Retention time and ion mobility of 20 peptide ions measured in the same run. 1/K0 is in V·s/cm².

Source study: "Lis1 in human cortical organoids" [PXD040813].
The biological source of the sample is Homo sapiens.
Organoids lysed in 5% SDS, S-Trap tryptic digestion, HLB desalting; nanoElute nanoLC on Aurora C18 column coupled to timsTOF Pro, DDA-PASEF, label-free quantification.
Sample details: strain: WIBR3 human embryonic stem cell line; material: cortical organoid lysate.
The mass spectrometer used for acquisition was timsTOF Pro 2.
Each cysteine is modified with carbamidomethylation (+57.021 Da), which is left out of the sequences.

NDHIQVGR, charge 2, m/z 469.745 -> 1/K0 0.770, RT 5.9 min
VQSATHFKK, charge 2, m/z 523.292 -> 1/K0 0.829, RT 2.8 min
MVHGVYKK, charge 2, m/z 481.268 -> 1/K0 0.817, RT 3.7 min
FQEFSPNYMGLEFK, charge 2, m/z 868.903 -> 1/K0 1.050, RT 67.0 min
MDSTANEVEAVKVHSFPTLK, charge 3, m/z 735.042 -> 1/K0 0.935, RT 47.7 min
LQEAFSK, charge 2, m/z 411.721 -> 1/K0 0.754, RT 13.2 min
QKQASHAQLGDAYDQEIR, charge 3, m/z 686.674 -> 1/K0 0.848, RT 22.2 min
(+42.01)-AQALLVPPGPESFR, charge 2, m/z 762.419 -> 1/K0 0.998, RT 74.8 min
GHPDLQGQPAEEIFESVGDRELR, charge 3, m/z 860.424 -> 1/K0 0.995, RT 58.6 min
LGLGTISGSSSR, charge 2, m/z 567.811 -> 1/K0 0.873, RT 32.0 min
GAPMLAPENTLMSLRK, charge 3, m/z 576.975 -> 1/K0 0.819, RT 54.1 min
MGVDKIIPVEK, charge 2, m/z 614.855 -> 1/K0 0.911, RT 39.5 min
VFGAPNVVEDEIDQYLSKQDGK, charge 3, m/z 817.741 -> 1/K0 0.980, RT 75.4 min
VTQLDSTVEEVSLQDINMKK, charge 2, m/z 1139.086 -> 1/K0 1.287, RT 56.6 min
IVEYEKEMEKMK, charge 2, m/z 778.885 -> 1/K0 1.022, RT 27.1 min
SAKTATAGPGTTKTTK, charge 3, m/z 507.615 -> 1/K0 0.802, RT 1.6 min
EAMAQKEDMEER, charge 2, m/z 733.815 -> 1/K0 0.953, RT 9.6 min
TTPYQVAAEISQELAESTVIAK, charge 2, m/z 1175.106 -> 1/K0 1.218, RT 99.1 min
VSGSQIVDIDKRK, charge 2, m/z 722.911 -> 1/K0 0.953, RT 17.5 min
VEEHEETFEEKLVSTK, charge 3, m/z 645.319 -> 1/K0 0.874, RT 32.1 min